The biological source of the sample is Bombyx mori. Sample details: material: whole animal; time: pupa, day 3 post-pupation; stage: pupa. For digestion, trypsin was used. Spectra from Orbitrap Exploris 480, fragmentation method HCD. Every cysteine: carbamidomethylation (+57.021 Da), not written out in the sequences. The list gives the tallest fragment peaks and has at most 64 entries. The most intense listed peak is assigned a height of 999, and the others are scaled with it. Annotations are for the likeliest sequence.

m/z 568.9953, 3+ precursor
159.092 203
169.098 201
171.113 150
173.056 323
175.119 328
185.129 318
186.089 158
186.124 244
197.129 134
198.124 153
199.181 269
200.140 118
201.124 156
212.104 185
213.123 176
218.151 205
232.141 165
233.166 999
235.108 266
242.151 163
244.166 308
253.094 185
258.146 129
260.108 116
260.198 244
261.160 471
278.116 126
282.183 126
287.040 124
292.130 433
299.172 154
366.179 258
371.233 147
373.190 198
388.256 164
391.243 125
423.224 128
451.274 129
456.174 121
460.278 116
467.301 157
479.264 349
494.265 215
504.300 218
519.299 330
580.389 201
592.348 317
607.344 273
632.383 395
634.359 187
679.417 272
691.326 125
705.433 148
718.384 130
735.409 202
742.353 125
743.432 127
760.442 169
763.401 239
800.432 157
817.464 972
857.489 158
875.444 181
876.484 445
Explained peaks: 423.22 is y3 +FEK | 494.27 is y4 +A | 607.34 is y5 +L | 735.41 is y6 +Q | 760.44 is y13^2 | 186.12 is b2 +GK | 467.30 is b5 +IPA | 580.39 is b6 +I | 743.43 is b7 +Y | 857.49 is b8 +N | 258.15 is y2-H2O | 718.38 is y6-NH3 | 169.10 is b2-NH3 | 282.18 is b3-NH3
Interpretation: GKIPAIYNIQLAFEK
Match probability: 99%
Theoretical neutral mass: 1703.9610 Da | Precursor mass error: +1.8 ppm | Explained intensity: 17% | Bond coverage: 9 of 14 | Taxon: Bombyx mori | Observed mass: 1703.964 Da | Stretches of unproven order: G1-K2, I3-A5, F13-K15